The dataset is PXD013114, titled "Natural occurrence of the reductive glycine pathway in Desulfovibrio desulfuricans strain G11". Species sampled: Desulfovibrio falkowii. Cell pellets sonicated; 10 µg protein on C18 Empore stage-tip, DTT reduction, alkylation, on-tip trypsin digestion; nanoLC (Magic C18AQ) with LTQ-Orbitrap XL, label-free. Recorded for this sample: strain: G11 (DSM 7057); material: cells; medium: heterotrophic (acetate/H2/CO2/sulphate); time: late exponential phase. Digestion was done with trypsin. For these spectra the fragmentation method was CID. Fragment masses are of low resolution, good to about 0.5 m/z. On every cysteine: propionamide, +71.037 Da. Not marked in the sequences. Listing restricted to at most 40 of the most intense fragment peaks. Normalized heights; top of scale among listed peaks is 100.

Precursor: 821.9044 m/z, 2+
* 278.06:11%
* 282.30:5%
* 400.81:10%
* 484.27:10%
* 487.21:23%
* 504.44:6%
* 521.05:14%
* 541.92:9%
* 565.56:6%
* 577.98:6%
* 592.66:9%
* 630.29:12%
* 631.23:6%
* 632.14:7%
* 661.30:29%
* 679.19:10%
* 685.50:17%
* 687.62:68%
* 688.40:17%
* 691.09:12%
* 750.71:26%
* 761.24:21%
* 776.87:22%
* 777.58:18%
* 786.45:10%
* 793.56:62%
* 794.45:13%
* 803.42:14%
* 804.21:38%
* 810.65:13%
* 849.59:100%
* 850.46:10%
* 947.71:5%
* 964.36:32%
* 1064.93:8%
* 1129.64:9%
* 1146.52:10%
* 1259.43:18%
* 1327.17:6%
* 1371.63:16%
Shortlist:
1. GPDGGPVVDPTHQNPR (prob. 0.90)
Modifications: none
Error: +5.1 ppm
Bonds covered: 7 of 15
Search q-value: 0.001
Order not fixed by the main ion series: P2-D3, P6-V8, P10-H12, Q13-N14, P15-R16
Assignments: 565.56 (b12(2+)) | 630.29 (y11(2+)) | 661.30 (b8-H2O) | 679.19 (b8) | 687.62 (y13(2+)) | 793.56 (y15(2+)) | 849.59 (y7) | 850.46 (y7+i) | 964.36 (y8) | 1129.64 (b12) | 1259.43 (y11) | 1371.63 (b14)